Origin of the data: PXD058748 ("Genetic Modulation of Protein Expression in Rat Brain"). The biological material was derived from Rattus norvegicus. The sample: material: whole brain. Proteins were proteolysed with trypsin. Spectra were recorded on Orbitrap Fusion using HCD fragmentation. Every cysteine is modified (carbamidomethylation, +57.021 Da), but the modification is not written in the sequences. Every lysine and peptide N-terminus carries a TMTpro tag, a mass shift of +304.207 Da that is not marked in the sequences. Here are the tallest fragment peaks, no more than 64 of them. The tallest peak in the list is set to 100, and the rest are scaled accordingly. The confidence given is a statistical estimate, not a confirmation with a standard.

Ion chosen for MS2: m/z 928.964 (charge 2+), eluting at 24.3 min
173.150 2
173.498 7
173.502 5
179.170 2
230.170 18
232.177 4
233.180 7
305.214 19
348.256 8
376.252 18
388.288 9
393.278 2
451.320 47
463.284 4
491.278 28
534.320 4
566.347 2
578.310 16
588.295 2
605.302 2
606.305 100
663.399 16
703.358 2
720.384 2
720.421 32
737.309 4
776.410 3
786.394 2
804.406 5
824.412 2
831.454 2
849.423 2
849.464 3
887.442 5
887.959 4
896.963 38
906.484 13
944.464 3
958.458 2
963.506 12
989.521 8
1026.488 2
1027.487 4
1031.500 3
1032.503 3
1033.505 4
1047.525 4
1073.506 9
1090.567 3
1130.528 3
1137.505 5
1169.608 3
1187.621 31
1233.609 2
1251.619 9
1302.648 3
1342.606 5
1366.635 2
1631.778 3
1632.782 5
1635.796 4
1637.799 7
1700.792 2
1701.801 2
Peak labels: 451.320 y1 | 566.347 y2 | 663.399 y3 | 720.421 y4 | 849.464 y5 | 906.484 y6 | 1251.619 y9 | 1366.635 y10 | 376.252 b1 | 491.278 b2 | 606.305 b3 | 703.358 b4 | 804.406 b5 | 1137.505 b8 | 831.454 y5-H2O | 989.521 y7-CH4SO | 1090.567 y8-CH4SO | 1187.621 y9-CH4SO | 1233.609 y9-H2O | 1302.648 y10-CH4SO | 588.295 b3-H2O | 786.394 b5-H2O | 887.442 b6-CH4SO | 944.464 b7-CH4SO | 1073.506 b8-CH4SO | 1130.528 b9-CH4SO | 1342.606 b11-CH4SO | 348.256 a1 | 463.284 a2 | 578.310 a3 | 776.410 a5 | 896.963 prec-CH4SO++ | 305.214 tag ion
Putative peptide: ADDPTM[+15.9949]GEGPDK (very strong)
Monoisotopic mass: 1855.9119 Da
Intensity explained: 77%
Cleavages seen: 11 of 11
Protein's organism: Rattus norvegicus
Measured neutral mass: 1855.913 Da
Residues whose order the peaks leave open: none